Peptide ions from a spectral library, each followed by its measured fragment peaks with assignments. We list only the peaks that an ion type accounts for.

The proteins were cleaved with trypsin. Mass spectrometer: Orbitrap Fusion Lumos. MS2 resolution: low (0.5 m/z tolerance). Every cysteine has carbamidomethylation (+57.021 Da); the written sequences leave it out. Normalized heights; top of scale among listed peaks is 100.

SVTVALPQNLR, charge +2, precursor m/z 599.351
1011.6 = 37 y9
910.6 = 26 y8 or b9
811.5 = 88 y7
740.5 = 40 y6
627.4 = 100 y5
610.4 = 4 y5-NH3
553.4 = 5 b6-H2O
512.3 = 4 y4-H2O
458.4 = 7 b5
440.3 = 10 b5-H2O
387.2 = 5 b4
385.3 = 3 y3-NH3
369.3 = 11 b4-H2O
359.3 = 3 a4
314.3 = 5 y5^2+
288.2 = 9 b3 or y2
270.2 = 11 b3-H2O or y2-H2O
187.2 = 7 b2
159.1 = 8 a2
ID confidence: 99%

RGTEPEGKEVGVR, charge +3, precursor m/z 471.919
873.6 = 17 y8
855.6 = 18 b8
744.4 = 59 y7
727.4 = 50 b7
670.3 = 75 b6
559.4 = 100 y5
541.4 = 22 b5 or y5-H2O
492.8 = 19 b9^2+
486.0 = 53 y9^2+
484.0 = 14 b9-H2O^2+
466.0 = 61 prec-H2O^3+
444.3 = 84 b4
430.3 = 57 y4
428.5 = 49 b8^2+
416.3 = 15 a4
372.8 = 49 y7^2+
344.4 = 18 y6^2+
331.2 = 25 y3
186.2 = 12 a2
ID confidence: 99%

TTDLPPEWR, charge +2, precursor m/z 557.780
912.5 = 43 y7
797.5 = 21 y6
736.4 = 6 b7-H2O
684.4 = 100 y5
666.4 = 5 y5-H2O
587.4 = 14 y4
528.3 = 4 b5
431.2 = 5 b4
413.2 = 5 b4-H2O
403.3 = 6 a4
361.3 = 6 y2
342.8 = 14 y5^2+
318.1 = 25 b3
300.1 = 12 b3-H2O
203.1 = 6 b2
185.2 = 3 b2-H2O
ID confidence: 99%

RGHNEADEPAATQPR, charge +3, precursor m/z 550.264
1055.6 = 7 y10
984.5 = 17 y9
909.4 = 81 b8
891.5 = 7 b8-H2O
881.4 = 15 a8
869.5 = 13 y8
851.5 = 6 y8-H2O
780.4 = 45 b7
763.3 = 6 b7-NH3
740.5 = 100 y7
722.4 = 3 y7-H2O
665.3 = 12 b6
643.4 = 43 y6
594.3 = 9 b5
572.3 = 41 y5
554.4 = 3 y5-H2O
544.6 = 5 prec-H2O^3+
539.3 = 7 b10^2+
503.9 = 23 b9^2+
501.4 = 21 y4
495.0 = 4 b9-H2O^2+
465.3 = 4 b4
455.4 = 36 b8^2+
446.4 = 10 b8-H2O^2+
400.3 = 4 y3
390.8 = 67 b7^2+
381.9 = 9 b7-H2O^2+
370.9 = 55 y7^2+
361.9 = 3 y7-H2O^2+
351.3 = 8 b3
333.3 = 20 b6^2+
297.8 = 27 b5^2+
272.2 = 5 y2
233.3 = 6 b4^2+
ID confidence: 99%